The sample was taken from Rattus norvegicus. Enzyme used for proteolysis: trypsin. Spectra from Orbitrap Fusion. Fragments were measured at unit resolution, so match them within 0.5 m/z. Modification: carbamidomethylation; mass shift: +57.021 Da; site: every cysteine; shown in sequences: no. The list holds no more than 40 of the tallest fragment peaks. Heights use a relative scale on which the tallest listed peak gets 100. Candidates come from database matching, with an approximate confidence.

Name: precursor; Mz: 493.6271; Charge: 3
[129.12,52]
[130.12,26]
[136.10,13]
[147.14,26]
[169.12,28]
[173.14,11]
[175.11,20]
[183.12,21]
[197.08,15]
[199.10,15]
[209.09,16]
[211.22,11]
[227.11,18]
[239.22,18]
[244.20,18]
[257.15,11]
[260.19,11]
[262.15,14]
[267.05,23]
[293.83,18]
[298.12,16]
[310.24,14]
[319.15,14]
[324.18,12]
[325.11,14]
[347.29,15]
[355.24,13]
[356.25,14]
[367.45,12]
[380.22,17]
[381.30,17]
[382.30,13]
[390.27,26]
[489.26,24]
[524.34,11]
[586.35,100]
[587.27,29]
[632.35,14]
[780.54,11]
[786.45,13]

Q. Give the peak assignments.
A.
129.12  b2²⁺
175.11  y1
239.22  b2-H2O
244.20  y2-H2O
257.15  b2
262.15  y2
293.83  y5²⁺
347.29  b6²⁺
390.27  y3
489.26  y4
586.35  y5
587.27  y5+i
780.54  b7
786.45  y7

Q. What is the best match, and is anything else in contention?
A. KKPEPLSIPVQSR (confident, 99%)

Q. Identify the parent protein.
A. DNA (cytosine-5)-methyltransferase 1 (Dnmt1, Q9Z330), residues 326 to 338.

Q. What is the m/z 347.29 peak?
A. m/z 347.29 is b6²⁺: the first 6 residues (KKPEPL), charge 2+.

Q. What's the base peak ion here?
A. Identity of m/z 586.35: y5 - the last 5 residues (PVQSR), charge 1+.

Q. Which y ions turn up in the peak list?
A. y1, y2, y3, y4, y5 and y7.